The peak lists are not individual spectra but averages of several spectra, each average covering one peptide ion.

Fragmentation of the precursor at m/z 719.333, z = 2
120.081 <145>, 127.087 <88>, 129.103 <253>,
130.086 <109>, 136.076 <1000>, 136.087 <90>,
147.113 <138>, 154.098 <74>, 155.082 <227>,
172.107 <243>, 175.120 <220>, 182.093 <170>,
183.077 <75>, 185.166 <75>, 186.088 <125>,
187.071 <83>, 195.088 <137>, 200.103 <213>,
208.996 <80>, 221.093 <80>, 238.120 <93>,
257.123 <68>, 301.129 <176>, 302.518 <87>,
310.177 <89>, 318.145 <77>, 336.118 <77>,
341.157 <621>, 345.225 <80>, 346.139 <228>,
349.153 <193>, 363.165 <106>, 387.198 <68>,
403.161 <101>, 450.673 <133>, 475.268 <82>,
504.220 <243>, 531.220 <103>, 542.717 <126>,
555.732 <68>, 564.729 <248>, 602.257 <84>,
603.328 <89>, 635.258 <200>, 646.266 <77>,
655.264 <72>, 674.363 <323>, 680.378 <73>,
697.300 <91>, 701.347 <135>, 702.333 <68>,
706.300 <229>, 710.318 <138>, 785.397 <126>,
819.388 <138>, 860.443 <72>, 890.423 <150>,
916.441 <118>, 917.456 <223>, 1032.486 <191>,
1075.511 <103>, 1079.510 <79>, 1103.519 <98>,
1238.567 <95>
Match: QAYGQALAMYHGQ
Confidence: 99%
PTMs: none | Chemical formula: C63H92N18O19S | Calculated monoisotopic mass: 1436.6507 Da | Matched intensity: 56% | Backbone bonds with an ion: 8 of 12 | Protein: Intermembrane phospholipid transport system binding protein MlaC (mlaC, P0ADV7) | Residues: 103-115 | Taxon: Escherichia coli
Matched peaks:
136.076	imm Y
341.157	y(3)
172.107	a(2)
504.220	y(4)
706.300	y(6)
346.139	b(3)-NH3
200.103	b(2)
635.258	y(5)
349.153	int(YGQ)
301.129	int(YH)
182.093	b(2)-H2O
890.423	y(8)
710.318	parent-H2O²⁺
819.388	y(7)
195.088	int(HG)
785.397	b(8)-H2O
186.088	y(2)-H2O
916.441	b(9)-H2O
363.165	b(3)
1075.511	y(10)
531.220	b(5)-NH3
403.161	b(4)-NH3
1238.567	y(11)
602.257	b(6)-NH3
187.071	y(2)-NH3
221.093	int(YG)
1079.510	b(10)-H2O
183.077	b(2)-NH3
257.123	int(GQA)

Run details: The sample was taken from Escherichia coli. Fragmentation mode: HCD.